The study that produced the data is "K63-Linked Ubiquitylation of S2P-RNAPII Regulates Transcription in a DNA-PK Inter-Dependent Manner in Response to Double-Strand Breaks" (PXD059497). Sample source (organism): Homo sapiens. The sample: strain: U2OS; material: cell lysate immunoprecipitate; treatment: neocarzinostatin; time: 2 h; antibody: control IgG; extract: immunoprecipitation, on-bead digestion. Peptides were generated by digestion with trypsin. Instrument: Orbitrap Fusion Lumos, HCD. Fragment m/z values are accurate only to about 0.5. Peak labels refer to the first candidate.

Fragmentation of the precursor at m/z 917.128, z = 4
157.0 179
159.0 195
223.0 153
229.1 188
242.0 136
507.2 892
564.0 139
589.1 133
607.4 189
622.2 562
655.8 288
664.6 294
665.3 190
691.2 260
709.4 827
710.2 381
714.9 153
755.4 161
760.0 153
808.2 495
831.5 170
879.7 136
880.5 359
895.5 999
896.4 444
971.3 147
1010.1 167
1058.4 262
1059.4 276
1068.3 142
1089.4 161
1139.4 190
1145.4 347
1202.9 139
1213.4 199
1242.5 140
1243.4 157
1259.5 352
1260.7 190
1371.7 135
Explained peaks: {"157.0": "y1-H2O", "507.2": "y5", "607.4": "b10^2+", "622.2": "y6", "691.2": "y7-H2O", "709.4": "y7", "710.2": "y7 isotope", "808.2": "y8", "879.7": "b15^2+", "895.5": "y9", "896.4": "y9 isotope", "1058.4": "y10", "1059.4": "b18-H2O^2+", "1068.3": "b18^2+", "1145.4": "y11", "1213.4": "b10", "1242.5": "y12-NH3", "1259.5": "y12", "1260.7": "y12 isotope"}
What it could be:
1. KRSS(ph)SEDDDLDVESDFDDASINSYSVSDGSTSR - long shot
2. KRSSS(ph)EDDDLDVESDFDDASINSYSVSDGSTSR - long shot
3. KRS(ph)SSEDDDLDVESDFDDASINSYSVSDGSTSR - long shot
Organism: Homo sapiens